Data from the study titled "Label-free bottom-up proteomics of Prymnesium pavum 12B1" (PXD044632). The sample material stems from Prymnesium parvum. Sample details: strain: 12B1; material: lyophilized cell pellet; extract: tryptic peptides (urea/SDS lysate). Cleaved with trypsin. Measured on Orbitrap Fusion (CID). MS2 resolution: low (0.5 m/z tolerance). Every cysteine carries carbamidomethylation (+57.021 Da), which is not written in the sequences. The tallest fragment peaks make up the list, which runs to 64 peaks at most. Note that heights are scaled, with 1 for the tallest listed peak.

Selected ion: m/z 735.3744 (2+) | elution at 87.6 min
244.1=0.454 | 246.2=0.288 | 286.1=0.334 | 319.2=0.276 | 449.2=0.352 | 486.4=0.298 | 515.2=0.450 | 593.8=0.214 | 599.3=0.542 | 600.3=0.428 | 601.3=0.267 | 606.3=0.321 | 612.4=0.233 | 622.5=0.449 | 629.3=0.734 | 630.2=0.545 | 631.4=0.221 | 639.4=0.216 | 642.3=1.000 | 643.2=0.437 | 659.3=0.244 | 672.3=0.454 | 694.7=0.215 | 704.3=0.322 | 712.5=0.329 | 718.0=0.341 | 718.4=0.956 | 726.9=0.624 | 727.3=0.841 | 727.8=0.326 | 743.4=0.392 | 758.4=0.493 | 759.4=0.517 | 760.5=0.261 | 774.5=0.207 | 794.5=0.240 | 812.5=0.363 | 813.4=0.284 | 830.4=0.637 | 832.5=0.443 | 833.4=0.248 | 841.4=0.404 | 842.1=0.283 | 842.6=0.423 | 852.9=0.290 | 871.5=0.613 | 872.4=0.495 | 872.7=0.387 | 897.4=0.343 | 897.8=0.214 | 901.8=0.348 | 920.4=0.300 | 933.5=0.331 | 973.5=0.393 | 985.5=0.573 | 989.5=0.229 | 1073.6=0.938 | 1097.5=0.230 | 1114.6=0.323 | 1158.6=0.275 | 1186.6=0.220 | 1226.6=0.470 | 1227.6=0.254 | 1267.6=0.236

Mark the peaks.
319.2: y3 +DGK, 515.2: y5 +PV, 629.3: y6 +N, 758.4: y7 +E, 871.5: y8 +L, 1226.6: y11 +LEI, 244.1: b2 +DQ, 486.4: b4 +LE, 599.3: b5 +I, 712.5: b6 +L, 841.4: b7 +E, 612.4: y6-NH3, 1227.6: y11 iso1

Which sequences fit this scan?
DQLEILENPVDGK [99%]

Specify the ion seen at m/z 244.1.
m/z 244.1 is due to b2, that is, the first 2 residues (DQ), charge 1+.